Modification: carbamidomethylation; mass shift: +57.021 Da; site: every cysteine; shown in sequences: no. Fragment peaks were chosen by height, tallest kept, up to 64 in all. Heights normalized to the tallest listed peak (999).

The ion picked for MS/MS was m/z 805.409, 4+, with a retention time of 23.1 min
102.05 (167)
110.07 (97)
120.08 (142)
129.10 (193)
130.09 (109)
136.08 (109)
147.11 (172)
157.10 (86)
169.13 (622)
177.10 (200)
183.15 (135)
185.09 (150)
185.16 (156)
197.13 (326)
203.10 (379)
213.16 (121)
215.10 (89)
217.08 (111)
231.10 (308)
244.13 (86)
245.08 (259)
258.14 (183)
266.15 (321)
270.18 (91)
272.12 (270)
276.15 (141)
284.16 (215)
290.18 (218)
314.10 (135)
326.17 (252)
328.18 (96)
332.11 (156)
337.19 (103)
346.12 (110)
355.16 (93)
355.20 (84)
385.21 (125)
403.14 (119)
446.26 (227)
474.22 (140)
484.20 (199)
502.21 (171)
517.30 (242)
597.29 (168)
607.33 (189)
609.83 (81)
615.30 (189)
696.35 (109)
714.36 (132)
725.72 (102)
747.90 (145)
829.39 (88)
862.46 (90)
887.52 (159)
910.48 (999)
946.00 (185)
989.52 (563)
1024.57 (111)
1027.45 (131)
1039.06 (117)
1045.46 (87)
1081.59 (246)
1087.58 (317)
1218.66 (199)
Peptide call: TEDGVLVDESPVSAPLDYLHGHGSLIAGLEK
Certainty: 99%
Competing matches: none
PTMs: none
Formula: C142H224N36O49
Calculated mass: 3217.6143 Da
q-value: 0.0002
Residues the ladder does not order: T1-E2, E9-S10, P15-D17, Y18-L19, G23-I26, G28-L29
Peaks accounted for: 147.11 -> y1; 276.15 -> y2; 446.26 -> y4; 517.30 -> y5; 887.52 -> y9; 1024.57 -> y10; 1081.59 -> y11; 1218.66 -> y12; 609.83 -> y12^2; 747.90 -> y14^2; 910.48 -> y17^2; 607.33 -> y17^3; 946.00 -> y18^2; 989.52 -> y19^2; 1039.06 -> y20^2; 1087.58 -> y21^2; 231.10 -> b2; 346.12 -> b3; 403.14 -> b4; 502.21 -> b5; 615.30 -> b6; 714.36 -> b7; 829.39 -> b8; 1045.46 -> b10; 129.10 -> y1-18; 130.09 -> y1-17; 258.14 -> y2-18; 484.20 -> b5-18; 597.29 -> b6-18; 696.35 -> b7-18; 1027.45 -> b10-18; 203.10 -> a2; 474.22 -> a5; 157.10 -> int. GV; 169.13 -> int. PV-28; 185.09 -> int. SP; 185.16 -> int. VL-28; 197.13 -> int. PV; 213.16 -> int. VL; 215.10 -> int. VD; 217.08 -> int. ES; 245.08 -> int. ED; 266.15 -> int. SPV-18; 270.18 -> int. GVL; 272.12 -> int. DGV; 284.16 -> int. SPV; 314.10 -> int. DES-18; 326.17 -> int. PLD; 328.18 -> int. LVD; 332.11 -> int. DES; 355.20 -> int. PVSA; 385.21 -> int. DGVL; 102.05 -> immonium E; 110.07 -> immonium H; 136.08 -> immonium Y

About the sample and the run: The protease here was trypsin. Spectra from Q Exactive HF, fragmentation method HCD.